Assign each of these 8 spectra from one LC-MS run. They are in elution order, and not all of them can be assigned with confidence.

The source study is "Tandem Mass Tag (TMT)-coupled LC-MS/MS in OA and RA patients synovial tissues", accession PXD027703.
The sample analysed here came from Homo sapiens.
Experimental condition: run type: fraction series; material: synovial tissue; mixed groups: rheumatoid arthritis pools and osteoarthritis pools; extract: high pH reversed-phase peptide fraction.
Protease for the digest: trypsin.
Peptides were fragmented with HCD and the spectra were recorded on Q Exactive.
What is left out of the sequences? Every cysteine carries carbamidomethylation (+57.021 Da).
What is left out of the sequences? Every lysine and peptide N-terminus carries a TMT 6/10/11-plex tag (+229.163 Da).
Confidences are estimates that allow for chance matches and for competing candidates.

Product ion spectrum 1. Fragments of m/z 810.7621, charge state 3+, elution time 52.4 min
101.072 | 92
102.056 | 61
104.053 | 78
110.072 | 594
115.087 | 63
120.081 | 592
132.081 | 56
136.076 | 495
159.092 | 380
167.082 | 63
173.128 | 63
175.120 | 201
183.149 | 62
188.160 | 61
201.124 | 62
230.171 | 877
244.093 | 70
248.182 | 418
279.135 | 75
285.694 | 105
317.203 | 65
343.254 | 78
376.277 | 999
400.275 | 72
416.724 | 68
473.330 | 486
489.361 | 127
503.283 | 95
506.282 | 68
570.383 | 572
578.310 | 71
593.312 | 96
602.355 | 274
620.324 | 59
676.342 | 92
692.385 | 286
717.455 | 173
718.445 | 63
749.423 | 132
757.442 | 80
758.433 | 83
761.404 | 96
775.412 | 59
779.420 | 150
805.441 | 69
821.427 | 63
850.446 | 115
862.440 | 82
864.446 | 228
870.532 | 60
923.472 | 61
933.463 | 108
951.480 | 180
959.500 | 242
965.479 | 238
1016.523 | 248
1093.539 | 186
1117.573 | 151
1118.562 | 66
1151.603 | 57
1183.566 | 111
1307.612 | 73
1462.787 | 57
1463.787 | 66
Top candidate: FESVSADQMTLSWFPPK with an M+2 precursor - 0.99
Modified residues: only the fixed ones
Calculated monoisotopic mass: 2427.2550 Da
Organism: Homo sapiens
Order not fixed by the main ion series: F1-E2, M9-W13
Peaks accounted for: imm Q at 101.072 | imm E at 102.056 | imm M at 104.053 | imm F at 120.081 | imm W at 159.092 | LS-CO internal at 173.128 | LS internal at 201.124 | cleaved tag at 230.171 | DQ internal at 244.093 | y3++ at 285.694 | y1 at 376.277 | y2 at 473.330 | b2 at 506.282 | y3 at 570.383 | b3 at 593.312 | b4 at 692.385 | y4 at 717.455 | b5-H2O at 761.404 | b5 at 779.420 | b6 at 850.446 | b7 at 965.479 | b8 at 1093.539 | b10-H2O at 1307.612 | y10 at 1463.787

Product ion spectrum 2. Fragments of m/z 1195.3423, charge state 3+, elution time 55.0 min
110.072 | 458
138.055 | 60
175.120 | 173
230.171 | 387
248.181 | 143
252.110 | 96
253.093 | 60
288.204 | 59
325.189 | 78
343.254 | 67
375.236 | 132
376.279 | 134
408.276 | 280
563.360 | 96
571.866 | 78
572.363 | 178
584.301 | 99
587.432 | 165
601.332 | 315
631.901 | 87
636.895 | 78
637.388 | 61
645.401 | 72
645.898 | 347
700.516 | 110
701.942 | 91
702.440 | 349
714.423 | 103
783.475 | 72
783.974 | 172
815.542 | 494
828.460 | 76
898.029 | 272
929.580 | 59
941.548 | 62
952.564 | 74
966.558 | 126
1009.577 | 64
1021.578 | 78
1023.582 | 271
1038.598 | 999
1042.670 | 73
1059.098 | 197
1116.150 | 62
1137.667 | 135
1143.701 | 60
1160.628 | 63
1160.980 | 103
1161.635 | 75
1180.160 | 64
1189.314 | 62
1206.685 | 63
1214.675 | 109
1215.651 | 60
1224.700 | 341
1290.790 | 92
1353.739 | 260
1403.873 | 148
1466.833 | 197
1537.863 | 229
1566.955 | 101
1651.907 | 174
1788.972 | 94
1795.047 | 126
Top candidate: KLN[Deamidated]NLTFLYLDHNALESVPLNLPESLR with an M+1 precursor - 0.90
Modified residues: deamidation on N3
Calculated monoisotopic mass: 3581.9863 Da
Organism: Homo sapiens
Order not fixed by the main ion series: L10-D11, P23-E24
Peaks accounted for: imm H at 110.072 | y1 at 175.120 | cleaved tag at 230.171 | HN internal at 252.110 | DH internal at 253.093 | y2 at 288.204 | PLN internal at 325.189 | y3 at 375.236 | b3++ at 408.276 | b6-H2O++ at 563.360 | b6++ at 572.363 | y5-NH3 at 584.301 | b1 at 587.432 | y5 at 601.332 | b7-H2O++ at 636.895 | b7-NH3++ at 637.388 | b7++ at 645.898 | b2 at 700.516 | b8++ at 702.440 | y6 at 714.423 | b9++ at 783.974 | b3 at 815.542 | y7 at 828.460 | b11++ at 898.029 | b4 at 929.580 | y8 at 941.548 | b12++ at 966.558 | y9-NH3 at 1021.578 | b13++ at 1023.582 | y9 at 1038.598 | b5 at 1042.670 | b14++ at 1059.098 | y10 at 1137.667 | b16++ at 1180.160 | y11-H2O at 1206.685 | b17-H2O++ at 1214.675 | y11 at 1224.700 | b7 at 1290.790 | y12 at 1353.739 | b8 at 1403.873 | y13 at 1466.833 | y14 at 1537.863 | y15 at 1651.907 | y16 at 1788.972 | b11 at 1795.047

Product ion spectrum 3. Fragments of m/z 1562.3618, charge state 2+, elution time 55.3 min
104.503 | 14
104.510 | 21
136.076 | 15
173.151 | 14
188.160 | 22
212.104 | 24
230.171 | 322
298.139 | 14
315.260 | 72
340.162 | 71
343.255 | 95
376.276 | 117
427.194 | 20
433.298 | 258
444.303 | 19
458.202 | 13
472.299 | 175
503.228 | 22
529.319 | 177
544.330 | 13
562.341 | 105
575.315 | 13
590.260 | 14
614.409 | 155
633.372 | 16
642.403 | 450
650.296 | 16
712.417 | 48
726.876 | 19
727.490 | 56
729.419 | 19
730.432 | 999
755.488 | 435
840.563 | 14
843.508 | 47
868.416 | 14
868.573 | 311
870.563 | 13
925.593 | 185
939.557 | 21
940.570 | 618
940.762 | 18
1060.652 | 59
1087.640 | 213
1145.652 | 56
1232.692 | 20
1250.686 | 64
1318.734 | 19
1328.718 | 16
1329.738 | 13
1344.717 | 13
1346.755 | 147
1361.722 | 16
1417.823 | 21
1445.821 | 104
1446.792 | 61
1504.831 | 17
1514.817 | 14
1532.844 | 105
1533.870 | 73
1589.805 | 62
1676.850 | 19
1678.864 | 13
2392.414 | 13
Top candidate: LEGLLLGYGSNVSPNQYFPLPAEGK with an M+2 precursor - 0.98
Modified residues: only the fixed ones
Calculated monoisotopic mass: 3120.6901 Da
Organism: Homo sapiens
Order not fixed by the main ion series: Y8-N11, P14-Y17
Peaks accounted for: imm Y at 136.076 | PN internal at 212.104 | cleaved tag at 230.171 | PAE internal at 298.139 | a1 at 315.260 | PNQ internal at 340.162 | b1 at 343.255 | y1 at 376.276 | SPNQ internal at 427.194 | y2 at 433.298 | a2 at 444.303 | b2 at 472.299 | PNQY internal at 503.228 | b3 at 529.319 | y3-H2O at 544.330 | y3 at 562.341 | a4 at 614.409 | y4 at 633.372 | b4 at 642.403 | PNQYF internal at 650.296 | y5-H2O at 712.417 | a5 at 727.490 | y5 at 730.432 | b5 at 755.488 | y6 at 843.508 | b6 at 868.573 | b7 at 925.593 | y7 at 940.570 | y8 at 1087.640 | b11-NH3 at 1329.738 | b11 at 1346.755 | y10-NH3 at 1361.722 | a12 at 1417.823 | b12 at 1445.821 | b13 at 1532.844

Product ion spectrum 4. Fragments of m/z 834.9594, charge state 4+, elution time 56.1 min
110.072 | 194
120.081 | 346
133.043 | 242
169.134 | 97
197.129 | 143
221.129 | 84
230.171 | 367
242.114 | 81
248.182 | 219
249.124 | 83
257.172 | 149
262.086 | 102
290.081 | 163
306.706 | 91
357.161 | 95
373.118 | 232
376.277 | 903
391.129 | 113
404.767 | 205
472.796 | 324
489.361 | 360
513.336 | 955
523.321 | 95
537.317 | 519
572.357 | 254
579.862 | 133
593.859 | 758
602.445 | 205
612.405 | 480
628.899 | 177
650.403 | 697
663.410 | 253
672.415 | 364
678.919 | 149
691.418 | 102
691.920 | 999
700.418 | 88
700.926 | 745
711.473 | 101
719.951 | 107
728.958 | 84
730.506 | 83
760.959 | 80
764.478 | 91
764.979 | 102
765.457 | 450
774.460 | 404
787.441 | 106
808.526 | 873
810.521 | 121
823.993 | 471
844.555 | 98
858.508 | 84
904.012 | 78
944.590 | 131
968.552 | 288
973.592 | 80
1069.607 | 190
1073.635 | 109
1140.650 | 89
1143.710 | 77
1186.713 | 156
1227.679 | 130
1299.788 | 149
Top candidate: KIEDELITFVCETASATCPVVHK with an M+2 precursor - 0.99
Modified residues: only the fixed ones
Calculated monoisotopic mass: 3333.7921 Da
Organism: Homo sapiens
Order not fixed by the main ion series: K1-D4, E12-A14
Peaks accounted for: imm H at 110.072 | imm F at 120.081 | imm C(cam) at 133.043 | PV-CO internal at 169.134 | PV internal at 197.129 | TF-CO internal at 221.129 | cleaved tag at 230.171 | TF internal at 249.124 | y2++ at 257.172 | TC internal at 262.086 | CE internal at 290.081 | y3++ at 306.706 | CPV internal at 357.161 | CET-H2O internal at 373.118 | y1 at 376.277 | CET internal at 391.129 | y5++ at 404.767 | b4++ at 472.796 | y2 at 513.336 | b5++ at 537.317 | b6++ at 593.859 | y3 at 612.405 | b7++ at 650.403 | b8-H2O++ at 691.920 | b8++ at 700.926 | y4 at 711.473 | b9-H2O++ at 765.457 | b9++ at 774.460 | y5 at 808.526 | b10++ at 823.993 | b11++ at 904.012 | b4 at 944.590 | y6 at 968.552 | y7 at 1069.607 | b5 at 1073.635 | y8 at 1140.650 | b6 at 1186.713 | y9 at 1227.679 | b7 at 1299.788

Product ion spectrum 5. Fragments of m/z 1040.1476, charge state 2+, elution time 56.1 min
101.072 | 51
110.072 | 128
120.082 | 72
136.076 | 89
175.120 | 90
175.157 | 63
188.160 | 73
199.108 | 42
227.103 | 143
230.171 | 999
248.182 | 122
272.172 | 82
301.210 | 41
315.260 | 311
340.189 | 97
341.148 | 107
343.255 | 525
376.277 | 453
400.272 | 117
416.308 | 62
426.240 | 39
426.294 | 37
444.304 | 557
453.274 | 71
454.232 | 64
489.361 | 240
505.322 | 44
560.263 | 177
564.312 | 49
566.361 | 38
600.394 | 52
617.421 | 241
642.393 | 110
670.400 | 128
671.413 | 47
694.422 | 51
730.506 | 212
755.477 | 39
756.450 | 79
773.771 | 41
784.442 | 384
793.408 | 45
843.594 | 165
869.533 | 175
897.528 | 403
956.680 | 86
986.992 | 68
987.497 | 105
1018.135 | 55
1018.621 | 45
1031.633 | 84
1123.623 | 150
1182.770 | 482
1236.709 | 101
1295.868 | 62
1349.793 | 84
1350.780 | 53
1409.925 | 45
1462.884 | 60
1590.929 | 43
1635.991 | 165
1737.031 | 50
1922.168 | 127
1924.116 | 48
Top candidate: ITPENLPQ[Deamidated]ILLQLK - 0.98
Modified residues: deamidation on Q8
Calculated monoisotopic mass: 2078.2757 Da
Organism: Homo sapiens
Order not fixed by the main ion series: P3-E4, P7-Q8
Peaks accounted for: imm Q at 101.072 | TP internal at 199.108 | PE internal at 227.103 | cleaved tag at 230.171 | a1 at 315.260 | LPQ[Deamidated] internal at 340.189 | PEN internal at 341.148 | b1 at 343.255 | y1 at 376.277 | a2 at 416.308 | b2-H2O at 426.294 | b2 at 444.304 | LPQ[Deamidated]I internal at 453.274 | PENL internal at 454.232 | y2 at 489.361 | PQ[Deamidated]ILL internal at 566.361 | y3-NH3 at 600.394 | y3 at 617.421 | b4 at 670.400 | y4 at 730.506 | a5 at 756.450 | b5 at 784.442 | y5 at 843.594 | a6 at 869.533 | b6 at 897.528 | y6 at 956.680 | prec-NH3++ at 1031.633 | b8 at 1123.623 | y8 at 1182.770 | b9 at 1236.709 | b10 at 1349.793 | b11 at 1462.884 | b12 at 1590.929 | y12 at 1635.991 | y13 at 1737.031

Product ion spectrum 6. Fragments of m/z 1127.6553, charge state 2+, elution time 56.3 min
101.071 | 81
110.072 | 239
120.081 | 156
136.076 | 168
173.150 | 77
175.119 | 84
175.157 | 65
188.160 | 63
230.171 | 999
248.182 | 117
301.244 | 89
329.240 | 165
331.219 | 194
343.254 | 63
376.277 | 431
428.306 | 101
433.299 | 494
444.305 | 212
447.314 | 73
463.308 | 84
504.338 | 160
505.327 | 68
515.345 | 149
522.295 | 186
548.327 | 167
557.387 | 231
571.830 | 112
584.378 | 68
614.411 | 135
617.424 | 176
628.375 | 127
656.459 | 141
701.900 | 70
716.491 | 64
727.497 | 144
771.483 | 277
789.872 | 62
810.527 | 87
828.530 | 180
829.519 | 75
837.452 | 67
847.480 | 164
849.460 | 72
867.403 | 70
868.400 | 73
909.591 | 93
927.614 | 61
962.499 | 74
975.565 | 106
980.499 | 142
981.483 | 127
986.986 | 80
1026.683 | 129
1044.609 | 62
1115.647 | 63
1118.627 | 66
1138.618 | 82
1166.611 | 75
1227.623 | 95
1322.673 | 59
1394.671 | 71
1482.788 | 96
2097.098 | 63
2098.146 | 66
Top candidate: TLLVDGFYAAEQVLQK with an M+1 precursor - 0.99
Modified residues: only the fixed ones
Calculated monoisotopic mass: 2252.2822 Da
Organism: Homo sapiens
Order not fixed by the main ion series: G6-F7, A10-Q12
Peaks accounted for: imm Q at 101.071 | imm F at 120.081 | imm Y at 136.076 | cleaved tag at 230.171 | b1 at 331.219 | y1 at 376.277 | b2 at 444.305 | y2 at 504.338 | b3 at 557.387 | y3 at 617.424 | b4 at 656.459 | y4 at 716.491 | b5 at 771.483 | b7 at 975.565 | y7 at 1044.609 | y8 at 1115.647 | prec-NH3++ at 1118.627 | b8 at 1138.618 | y11 at 1482.788

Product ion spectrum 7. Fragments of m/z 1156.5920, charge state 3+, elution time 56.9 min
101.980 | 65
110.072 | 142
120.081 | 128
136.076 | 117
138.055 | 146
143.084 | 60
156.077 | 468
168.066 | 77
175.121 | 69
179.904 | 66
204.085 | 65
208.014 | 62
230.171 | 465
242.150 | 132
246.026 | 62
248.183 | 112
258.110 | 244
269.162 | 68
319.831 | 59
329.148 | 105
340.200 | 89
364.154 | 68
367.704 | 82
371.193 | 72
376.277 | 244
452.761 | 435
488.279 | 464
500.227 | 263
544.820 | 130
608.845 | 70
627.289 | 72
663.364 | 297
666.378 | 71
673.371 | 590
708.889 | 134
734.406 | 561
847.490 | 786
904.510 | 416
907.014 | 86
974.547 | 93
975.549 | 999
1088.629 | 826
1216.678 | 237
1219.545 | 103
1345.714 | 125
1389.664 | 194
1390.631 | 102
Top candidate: FQSAAIGALQEASEAYLVGLFEDTNLCAIH - 0.90
Modified residues: only the fixed ones
Calculated monoisotopic mass: 3466.7282 Da
Organism: Homo sapiens
Order not fixed by the main ion series: F1-A4, A12-V18, G19-L20, F21-L26
Peaks accounted for: imm H at 110.072 | imm F at 120.081 | imm Y at 136.076 | AA internal at 143.084 | y1 at 156.077 | cleaved tag at 230.171 | LQ internal at 242.150 | QE internal at 258.110 | y2 at 269.162 | QEA internal at 329.148 | y3 at 340.200 | EAY internal at 364.154 | LQE internal at 371.193 | b2-NH3 at 488.279 | y4 at 500.227 | b4 at 663.364 | b5 at 734.406 | b6 at 847.490 | b7 at 904.510 | b8 at 975.549 | b9 at 1088.629 | b10 at 1216.678 | y10 at 1219.545 | b11 at 1345.714 | y12 at 1389.664

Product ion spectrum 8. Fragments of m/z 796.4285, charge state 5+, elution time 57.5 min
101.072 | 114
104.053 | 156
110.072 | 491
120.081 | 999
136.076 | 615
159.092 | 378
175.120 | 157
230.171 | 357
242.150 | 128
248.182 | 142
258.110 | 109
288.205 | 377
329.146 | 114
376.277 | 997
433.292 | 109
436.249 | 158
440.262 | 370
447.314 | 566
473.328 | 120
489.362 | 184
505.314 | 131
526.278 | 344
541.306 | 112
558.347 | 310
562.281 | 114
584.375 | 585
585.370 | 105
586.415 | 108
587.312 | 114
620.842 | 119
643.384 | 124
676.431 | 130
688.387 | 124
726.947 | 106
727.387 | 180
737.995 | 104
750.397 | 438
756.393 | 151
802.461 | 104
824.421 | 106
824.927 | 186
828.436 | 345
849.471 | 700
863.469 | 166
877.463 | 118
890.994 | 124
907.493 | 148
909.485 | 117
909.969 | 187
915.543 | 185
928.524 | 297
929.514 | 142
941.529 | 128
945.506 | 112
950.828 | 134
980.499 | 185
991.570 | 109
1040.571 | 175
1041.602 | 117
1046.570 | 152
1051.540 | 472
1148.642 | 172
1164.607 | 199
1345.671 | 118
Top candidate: ATGVFTTLQPGSSIPPYNTEVTETTIVITWTPAPR with an M+3 precursor - 0.80 or ATGVFTTLQPGSSIPPYN[Deamidated]TEVTETTIVITWTPAPR with an M+2 precursor - 0.10
Either deamidation, or the instrument picked a heavier isotope.
Organism: Homo sapiens
Peaks accounted for under the best match: imm Q at 101.072 | imm F at 120.081 | imm Y at 136.076 | imm W at 159.092 | y1 at 175.120 | cleaved tag at 230.171 | PGSS internal at 329.146 | y4 at 440.262 | y5 at 541.306 | b4 at 558.347 | y6 at 727.387 | y7 at 828.436 | b7 at 907.493 | y8 at 941.529 | y9 at 1040.571 | b9 at 1148.642